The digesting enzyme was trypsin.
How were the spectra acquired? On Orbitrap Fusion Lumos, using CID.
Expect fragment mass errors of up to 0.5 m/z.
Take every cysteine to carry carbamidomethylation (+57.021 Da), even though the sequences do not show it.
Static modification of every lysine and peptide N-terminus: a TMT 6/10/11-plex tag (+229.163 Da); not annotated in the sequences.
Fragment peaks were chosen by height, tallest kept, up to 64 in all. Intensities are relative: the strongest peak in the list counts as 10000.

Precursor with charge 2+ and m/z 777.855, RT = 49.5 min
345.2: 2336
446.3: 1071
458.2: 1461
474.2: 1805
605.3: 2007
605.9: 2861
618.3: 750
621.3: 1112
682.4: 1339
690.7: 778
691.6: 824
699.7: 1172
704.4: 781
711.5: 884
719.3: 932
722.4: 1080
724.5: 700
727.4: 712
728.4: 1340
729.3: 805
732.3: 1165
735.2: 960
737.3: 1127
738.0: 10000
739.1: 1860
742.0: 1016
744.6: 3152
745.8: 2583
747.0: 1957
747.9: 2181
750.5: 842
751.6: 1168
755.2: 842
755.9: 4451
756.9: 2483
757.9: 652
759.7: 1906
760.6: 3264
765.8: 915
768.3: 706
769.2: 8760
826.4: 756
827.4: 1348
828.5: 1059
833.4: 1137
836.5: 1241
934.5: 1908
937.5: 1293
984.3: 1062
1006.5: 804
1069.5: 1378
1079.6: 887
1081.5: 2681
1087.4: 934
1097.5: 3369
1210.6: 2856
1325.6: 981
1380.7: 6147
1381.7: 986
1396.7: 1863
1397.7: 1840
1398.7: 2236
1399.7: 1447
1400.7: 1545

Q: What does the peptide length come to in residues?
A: Length: 11 residues.

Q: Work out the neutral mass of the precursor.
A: Take the m/z, subtract 1.00728, multiply what remains by 2, and you get 1553.695 Da.

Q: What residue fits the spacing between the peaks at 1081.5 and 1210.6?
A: The gap is 129.1, which matches glutamate (E), residue mass 129.0.

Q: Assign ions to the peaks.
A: y4 458.2 | y5 618.3 | y6 719.3 | y7 833.4 | y8 934.5 | y9 1081.5 | y10 1210.6 | y10++ 605.9 | b1 345.2 | b2 474.2 | b3 621.3 | b4 722.4 | b5 836.5 | b6 937.5 | b7 1097.5 | b10 1380.7 | b4-H2O 704.4 | b7-H2O 1079.6 | a2 446.3 | a7 1069.5 | p-H2O++ 769.2 | b10 isotope 1381.7

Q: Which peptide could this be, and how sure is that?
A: DEFTNTCPADR (confidence 99%)